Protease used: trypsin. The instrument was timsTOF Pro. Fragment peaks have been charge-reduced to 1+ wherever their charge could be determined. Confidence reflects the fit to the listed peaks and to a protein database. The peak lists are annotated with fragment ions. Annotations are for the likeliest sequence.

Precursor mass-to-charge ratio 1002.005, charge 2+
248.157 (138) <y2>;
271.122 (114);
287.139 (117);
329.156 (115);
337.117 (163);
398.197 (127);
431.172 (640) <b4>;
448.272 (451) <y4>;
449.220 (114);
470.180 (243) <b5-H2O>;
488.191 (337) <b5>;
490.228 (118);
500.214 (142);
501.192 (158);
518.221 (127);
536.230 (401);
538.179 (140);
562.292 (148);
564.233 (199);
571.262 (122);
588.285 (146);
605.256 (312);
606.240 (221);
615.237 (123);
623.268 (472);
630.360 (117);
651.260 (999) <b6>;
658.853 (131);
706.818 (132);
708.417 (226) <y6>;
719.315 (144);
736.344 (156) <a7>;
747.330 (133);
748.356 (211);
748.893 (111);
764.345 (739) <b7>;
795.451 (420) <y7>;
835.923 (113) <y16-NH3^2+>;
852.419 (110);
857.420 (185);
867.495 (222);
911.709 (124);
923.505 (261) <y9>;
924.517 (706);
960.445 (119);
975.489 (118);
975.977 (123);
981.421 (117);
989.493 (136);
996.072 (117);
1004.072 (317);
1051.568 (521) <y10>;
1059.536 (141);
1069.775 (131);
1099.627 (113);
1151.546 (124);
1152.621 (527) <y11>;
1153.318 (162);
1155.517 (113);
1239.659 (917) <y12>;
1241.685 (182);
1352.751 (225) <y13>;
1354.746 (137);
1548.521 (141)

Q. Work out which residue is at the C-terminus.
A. K (lysine).

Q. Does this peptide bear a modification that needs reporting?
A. None to report.

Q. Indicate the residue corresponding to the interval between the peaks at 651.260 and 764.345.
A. It works out to 113.085, which fits leucine or isoleucine (L/I) (residue mass 113.084).

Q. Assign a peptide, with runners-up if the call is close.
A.
  DSLDGYISTQGASLFSLTK [99%]

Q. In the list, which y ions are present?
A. y2, y4, y6, y7, y9, y10, y11, y12 and y13.

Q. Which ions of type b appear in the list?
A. b4, b5, b6 and b7.

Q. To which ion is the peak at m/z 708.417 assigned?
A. Peak m/z 708.417 -> y6: the last 6 residues (LFSLTK), charge 1+.

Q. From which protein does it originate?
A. Plasminogen (Plg, P20918), residues 20 to 38.